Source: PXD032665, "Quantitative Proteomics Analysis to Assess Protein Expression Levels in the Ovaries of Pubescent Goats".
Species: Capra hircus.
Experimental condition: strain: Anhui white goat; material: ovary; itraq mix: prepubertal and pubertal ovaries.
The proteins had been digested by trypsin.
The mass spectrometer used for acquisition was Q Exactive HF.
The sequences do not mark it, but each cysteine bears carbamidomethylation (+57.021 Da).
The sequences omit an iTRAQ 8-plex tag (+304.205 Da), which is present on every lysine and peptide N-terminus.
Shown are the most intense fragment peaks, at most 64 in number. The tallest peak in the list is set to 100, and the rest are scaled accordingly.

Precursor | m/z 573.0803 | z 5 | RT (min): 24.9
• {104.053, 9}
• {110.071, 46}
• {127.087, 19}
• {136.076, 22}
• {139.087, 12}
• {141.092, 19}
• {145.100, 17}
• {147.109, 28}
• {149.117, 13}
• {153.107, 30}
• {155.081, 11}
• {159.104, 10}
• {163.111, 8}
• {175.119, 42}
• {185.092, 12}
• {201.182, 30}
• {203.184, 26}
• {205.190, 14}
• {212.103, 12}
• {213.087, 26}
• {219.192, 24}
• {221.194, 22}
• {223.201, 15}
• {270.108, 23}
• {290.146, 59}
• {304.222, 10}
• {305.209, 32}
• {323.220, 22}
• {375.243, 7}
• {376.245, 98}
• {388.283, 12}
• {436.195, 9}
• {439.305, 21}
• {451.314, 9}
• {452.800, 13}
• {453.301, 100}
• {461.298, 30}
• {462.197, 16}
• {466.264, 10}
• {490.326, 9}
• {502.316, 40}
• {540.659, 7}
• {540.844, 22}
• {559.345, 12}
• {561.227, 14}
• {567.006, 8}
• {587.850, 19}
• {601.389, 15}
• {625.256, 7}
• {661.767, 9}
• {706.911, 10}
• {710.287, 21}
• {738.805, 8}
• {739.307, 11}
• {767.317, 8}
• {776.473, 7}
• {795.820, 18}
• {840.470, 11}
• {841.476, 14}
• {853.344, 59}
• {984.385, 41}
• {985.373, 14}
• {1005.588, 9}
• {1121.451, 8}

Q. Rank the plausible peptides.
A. {"APKPDGPGGGPGGSHMGGNYGDDR": 0.99}

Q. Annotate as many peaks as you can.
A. y1 +R at 175.12, y2 +D at 290.15, y4 +GD at 462.20, y5 +Y at 625.26, y6 +N at 739.31, y8 +GG at 853.34, y9 +M at 984.39, y10 +H at 1121.45, y10 2+ at 561.23, y13 2+ +GGS at 661.77, y14 2+ +P at 710.29, y15 2+ +G at 738.81, y16 2+ +G at 767.32, y17 2+ +G at 795.82, b1 +A at 376.25, b3 2+ +PK at 453.30, b5 2+ +PD at 559.35, b6 2+ +G at 587.85, int. GP-CO at 127.09, int. GP at 155.08, int. PD-CO at 185.09, int. GPG at 212.10, int. PD at 213.09, int. PDG at 270.11, int. PGGSH at 436.20, imm(M) at 104.05, imm(H) at 110.07, imm(Y) at 136.08